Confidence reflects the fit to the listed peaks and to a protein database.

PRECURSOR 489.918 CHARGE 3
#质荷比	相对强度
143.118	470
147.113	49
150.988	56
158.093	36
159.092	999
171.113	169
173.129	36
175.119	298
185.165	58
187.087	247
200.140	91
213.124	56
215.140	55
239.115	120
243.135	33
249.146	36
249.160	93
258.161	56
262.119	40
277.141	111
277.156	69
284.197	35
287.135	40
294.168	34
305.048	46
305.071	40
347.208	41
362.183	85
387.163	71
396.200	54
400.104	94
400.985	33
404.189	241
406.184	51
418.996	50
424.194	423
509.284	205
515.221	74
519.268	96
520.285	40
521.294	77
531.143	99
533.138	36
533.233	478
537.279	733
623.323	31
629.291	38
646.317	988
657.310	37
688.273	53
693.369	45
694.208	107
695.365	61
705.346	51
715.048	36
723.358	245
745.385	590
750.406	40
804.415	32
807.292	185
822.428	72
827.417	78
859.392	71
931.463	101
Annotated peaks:
175.119  y1 +R
404.189  y3 +ND
533.233  y4 +E
646.317  y5 +L
745.385  y6 +V
931.463  y7 +W
239.115  b2 +HT
424.194  b4 +GQ
537.279  b5 +I
723.358  b6 +W
362.183  b6++
822.428  b7 +V
158.093  y1-NH3
387.163  y3-NH3
515.221  y4-H2O
629.291  y5-NH3
406.184  b4-H2O
519.268  b5-H2O
705.346  b6-H2O
804.415  b7-H2O
396.200  a4
509.284  a5
695.365  a6
215.140  int. LE-CO
243.135  int. LE
287.135  int. TGQ
159.092  immonium W
Assignment: HTGQIWVLENDR 0.99
Modified residues: none
Matched intensity: 68%
Bonds covered: 8 of 11
Observed mass: 1466.732 Da
Residues whose order the peaks leave open: H1-T2, G3-Q4, N10-D11

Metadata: Species: Mus musculus. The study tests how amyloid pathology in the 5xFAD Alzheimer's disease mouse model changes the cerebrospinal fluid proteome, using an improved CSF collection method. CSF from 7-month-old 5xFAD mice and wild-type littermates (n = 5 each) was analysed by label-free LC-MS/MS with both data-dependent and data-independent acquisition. Experimental condition: material: cerebrospinal fluid. The proteins underwent trypsin digestion. The instrument was Q Exactive HF, and the fragmentation method was HCD.